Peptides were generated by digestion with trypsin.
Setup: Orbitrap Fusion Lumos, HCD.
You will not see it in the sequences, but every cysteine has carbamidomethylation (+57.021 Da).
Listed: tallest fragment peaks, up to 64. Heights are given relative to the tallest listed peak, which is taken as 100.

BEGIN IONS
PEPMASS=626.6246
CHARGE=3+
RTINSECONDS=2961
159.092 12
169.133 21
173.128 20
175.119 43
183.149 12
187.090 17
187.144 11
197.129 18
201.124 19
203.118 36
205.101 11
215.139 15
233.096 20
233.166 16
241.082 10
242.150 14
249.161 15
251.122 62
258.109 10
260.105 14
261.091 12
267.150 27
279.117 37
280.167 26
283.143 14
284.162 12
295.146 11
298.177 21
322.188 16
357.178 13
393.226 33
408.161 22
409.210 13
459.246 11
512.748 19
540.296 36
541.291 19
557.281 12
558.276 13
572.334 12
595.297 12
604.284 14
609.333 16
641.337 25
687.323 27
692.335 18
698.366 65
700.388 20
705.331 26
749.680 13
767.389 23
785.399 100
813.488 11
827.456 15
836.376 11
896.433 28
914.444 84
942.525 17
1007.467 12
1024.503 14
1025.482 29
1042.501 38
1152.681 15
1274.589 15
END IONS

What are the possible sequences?
FMEPVTMQESGTFAFR
P(correct): 0.99

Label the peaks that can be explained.
169.133 [internal PV-CO], 173.128 [internal VT-CO], 175.119 [y(1)], 197.129 [internal PV], 201.124 [internal VT], 205.101 [internal TM-CO], 233.096 [internal TM], 251.122 [a(2)], 258.109 [internal QE], 260.105 [internal MQ], 261.091 [internal ME], 279.117 [b(2)], 280.167 [internal PVT-H2O], 298.177 [internal PVT], 322.188 [y(2)], 393.226 [y(3)], 408.161 [b(3)], 512.748 [y(9)-H2O 2+], 540.296 [y(4)], 557.281 [internal PVTMQ], 604.284 [b(5)], 698.366 [y(6)], 705.331 [b(6)], 767.389 [y(7)-H2O], 785.399 [y(7)], 836.376 [b(7)], 896.433 [y(8)-H2O], 914.444 [y(8)], 1025.482 [y(9)-NH3], 1042.501 [y(9)], 1274.589 [y(11)]

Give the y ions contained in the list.
y1, y2, y3, y4, y6, y7, y8, y9 and y11.

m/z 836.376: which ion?
m/z 836.376 represents b(7), namely the first 7 residues (FMEPVTM), charge 1+.

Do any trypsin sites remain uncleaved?
None were missed.

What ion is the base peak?
Peak at m/z 785.399, assigned y(7): the last 7 residues (SGTFAFR), charge 1+.